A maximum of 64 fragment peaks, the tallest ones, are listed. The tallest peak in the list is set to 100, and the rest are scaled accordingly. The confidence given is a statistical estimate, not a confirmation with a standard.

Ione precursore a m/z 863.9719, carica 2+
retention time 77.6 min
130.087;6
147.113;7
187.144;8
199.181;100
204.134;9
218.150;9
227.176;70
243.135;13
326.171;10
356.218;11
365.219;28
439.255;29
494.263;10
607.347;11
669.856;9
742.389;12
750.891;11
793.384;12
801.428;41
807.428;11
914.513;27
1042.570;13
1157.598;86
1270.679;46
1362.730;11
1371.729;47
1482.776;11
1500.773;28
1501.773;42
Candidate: LLETIDQLH(+57.02)LEFAK, high, 90%
Mods: carbamidomethylation on H9
Molecular formula: C79H127N19O24
Calculated mass: 1725.9301 Da
Precursor mass error: -0.5 ppm
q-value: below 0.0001
Protein: Alpha-actinin-2 (Actn2, Q9JI91)
Organism: Mus musculus
Residues whose order the peaks leave open: none
Peak labels:
a2 199.181
y9 1157.598
b2 227.176
y11 1371.729
y10 1270.679
y12 13C 1501.773
y6 801.428
b4-H2O 439.255
y12 1500.773
y3 365.219
y7 914.513
internal-LE 243.135
y8 1042.570
y12++ 750.891
y5 607.347
y13++ 807.428
b11 1362.730
b3 356.218
y4 494.263
y2 218.150
y1 147.113
y1-NH3 130.087

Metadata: The biological material was derived from Mus musculus. The study examines homozygous knock-in mice carrying the myofibrillar myopathy-associated filamin C p.W2711X truncation to uncover mechanisms of sarcomeric lesion formation. Type I and type II fibers were laser-microdissected from soleus muscle of homozygous and wild-type mice and compared by label-free spectral-counting proteomics. Recorded for this sample: material: soleus muscle fiber sarcoplasm, laser-microdissected; extract: tryptic digest. Cleaved with trypsin. Instrument of acquisition: Q Exactive.